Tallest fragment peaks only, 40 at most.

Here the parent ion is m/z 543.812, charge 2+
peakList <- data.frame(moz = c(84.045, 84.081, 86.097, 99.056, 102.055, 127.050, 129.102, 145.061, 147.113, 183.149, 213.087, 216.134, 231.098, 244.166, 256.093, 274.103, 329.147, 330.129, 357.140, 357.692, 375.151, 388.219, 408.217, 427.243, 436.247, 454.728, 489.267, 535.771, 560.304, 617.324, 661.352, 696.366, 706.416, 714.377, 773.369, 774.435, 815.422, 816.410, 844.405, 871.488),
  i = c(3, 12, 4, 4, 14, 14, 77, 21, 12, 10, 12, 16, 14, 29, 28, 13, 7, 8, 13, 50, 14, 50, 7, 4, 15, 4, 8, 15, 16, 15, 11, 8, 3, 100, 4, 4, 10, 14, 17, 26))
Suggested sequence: SKPLTPSTGAK
Reliability: 99%
PTMs: none
Formula: C47H83N13O16
Cleavages seen: 5 of 10
Protein match: Cyclin-dependent kinase 13 (Cdk13, Q69ZA1)
Position in protein: 584-594
Residues whose order the peaks leave open: S1-K2, P6-A10
Fragment matches: {"129.10": "y1-H2O+", "871.49": "y9+", "216.13": "b2+", "560.30": "y6+", "436.25": "y9++", "84.08": "imm. K-NH3", "147.11": "y1+", "661.35": "y7+", "427.24": "y9-H2O++", "774.44": "y8+", "86.10": "imm. L/I"}

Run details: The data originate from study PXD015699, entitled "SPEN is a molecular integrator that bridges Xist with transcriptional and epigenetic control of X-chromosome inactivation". The sample analysed here came from Mus musculus. Experimental condition: material: nuclear extract; extract: GFP-trap immunoprecipitate. Digested with trypsin. Setup: Q Exactive HF-X, HCD.